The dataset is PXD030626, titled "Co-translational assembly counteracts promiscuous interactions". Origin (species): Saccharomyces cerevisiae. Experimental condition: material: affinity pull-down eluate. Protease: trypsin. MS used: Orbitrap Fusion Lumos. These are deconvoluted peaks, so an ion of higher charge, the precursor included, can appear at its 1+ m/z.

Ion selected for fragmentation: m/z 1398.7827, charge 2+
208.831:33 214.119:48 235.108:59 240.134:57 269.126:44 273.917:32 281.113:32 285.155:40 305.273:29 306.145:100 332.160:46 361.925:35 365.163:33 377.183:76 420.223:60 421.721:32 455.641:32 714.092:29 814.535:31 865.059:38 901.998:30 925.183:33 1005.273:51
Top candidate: GGVAGGSILNGVFKLGDEIEIRPGIVTK - 60%
Neutral mass: 2795.551 Da
Ion assignments:
214.119	b3 +GGV
285.155	b4 +A